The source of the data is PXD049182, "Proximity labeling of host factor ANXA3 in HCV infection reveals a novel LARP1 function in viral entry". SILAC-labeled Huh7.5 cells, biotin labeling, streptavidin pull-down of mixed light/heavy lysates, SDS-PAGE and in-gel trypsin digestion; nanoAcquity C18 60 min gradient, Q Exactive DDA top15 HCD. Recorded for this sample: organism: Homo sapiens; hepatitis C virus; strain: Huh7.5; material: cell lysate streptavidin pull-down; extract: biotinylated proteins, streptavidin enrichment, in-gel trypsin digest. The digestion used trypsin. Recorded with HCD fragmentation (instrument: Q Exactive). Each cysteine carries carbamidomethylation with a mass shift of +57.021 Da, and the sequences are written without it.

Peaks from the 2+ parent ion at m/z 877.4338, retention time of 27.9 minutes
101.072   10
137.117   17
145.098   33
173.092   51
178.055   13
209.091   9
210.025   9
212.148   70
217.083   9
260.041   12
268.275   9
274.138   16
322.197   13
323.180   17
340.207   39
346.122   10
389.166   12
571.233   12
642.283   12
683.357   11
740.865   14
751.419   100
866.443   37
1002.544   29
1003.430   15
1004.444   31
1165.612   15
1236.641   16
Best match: TATDEAYK(+8.01)DPSNLQGK(+8.01)
Posterior probability: 0.99
Not ruled out: none in contention
PTMs: a heavy SILAC label on K8 and a heavy SILAC label on K16 | Elemental formula: C61[13C]12H116N16[15N]4O29 | Monoisotopic mass: 1752.8501 Da | Intensity explained: 87% | Backbone bonds with an ion: 10 of 15 | Protein match: Spectrin alpha chain, non-erythrocytic 1 (SPTAN1, Q13813) | Position in protein: 595-610 | Observed mass: 1752.853 Da
Annotation:
* 101.072 = Imm-Q
* 137.117 = y1-H2O
* 145.098 = a2
* 173.092 = b2
* 212.148 = y2
* 217.083 = internal TD
* 274.138 = b3
* 322.197 = y3-H2O
* 323.180 = y3-NH3
* 340.207 = y3
* 346.122 = internal TDE
* 389.166 = b4
* 571.233 = b6-H2O
* 642.283 = b12-H2O++
* 683.357 = y12++
* 740.865 = y13++
* 751.419 = y7
* 866.443 = y8
* 1002.544 = y9
* 1003.430 = b9
* 1165.612 = y10
* 1236.641 = y11